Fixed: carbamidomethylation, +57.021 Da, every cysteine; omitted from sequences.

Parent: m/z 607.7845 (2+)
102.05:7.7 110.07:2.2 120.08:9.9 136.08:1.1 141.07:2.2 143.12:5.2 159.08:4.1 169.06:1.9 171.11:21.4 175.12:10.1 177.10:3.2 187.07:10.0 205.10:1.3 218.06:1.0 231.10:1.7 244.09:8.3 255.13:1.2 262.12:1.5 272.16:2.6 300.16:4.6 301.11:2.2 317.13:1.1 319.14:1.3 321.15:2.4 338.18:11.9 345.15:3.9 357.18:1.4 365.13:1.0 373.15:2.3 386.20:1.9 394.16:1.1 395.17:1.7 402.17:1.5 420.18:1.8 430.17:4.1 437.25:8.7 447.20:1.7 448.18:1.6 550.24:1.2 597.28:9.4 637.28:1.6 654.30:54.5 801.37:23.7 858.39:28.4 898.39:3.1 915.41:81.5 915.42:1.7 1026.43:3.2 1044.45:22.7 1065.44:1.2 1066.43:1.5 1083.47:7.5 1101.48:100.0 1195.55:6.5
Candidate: IGEGGFGCVYR (prob. 99%)
Modifications: only the fixed ones | Theoretical neutral mass: 1213.5550 Da | Mass error: -0.4 ppm | Order not fixed by the main ion series: none
Peak annotations:
| m/z | ion |
|---|---|
| 175.12 | y1+ |
| 338.18 | y2+ |
| 437.25 | y3+ |
| 597.28 | y4+ |
| 654.30 | y5+ |
| 801.37 | y6+ |
| 858.39 | y7+ |
| 915.41 | y8+ |
| 1044.45 | y9+ |
| 1101.48 | y10+ |
| 171.11 | b2+ |
| 300.16 | b3+ |
| 357.18 | b4+ |
| 321.15 | y2-NH3+ |
| 637.28 | y5-NH3+ |
| 319.14 | y5-NH3++ |
| 898.39 | y8-NH3+ |
| 1083.47 | y10-H2O+ |
| 143.12 | a2+ |
| 272.16 | a3+ |
| 159.08 | int. GE-CO |
| 169.06 | int. GE-H2O |
| 177.10 | int. GF-CO |
| 187.07 | int. GE |
| 205.10 | int. GF |
| 218.06 | int. GC |
| 244.09 | int. GEG |
| 262.12 | int. GGF |
| 301.11 | int. GEGG |
| 317.13 | int. GCV |
| 365.13 | int. FGC |
| 102.05 | imm. E |
| 120.08 | imm. F |
| 136.08 | imm. Y |

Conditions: The sample: material: cells. enzyme=trypsin. Source instrument: Orbitrap Fusion Lumos.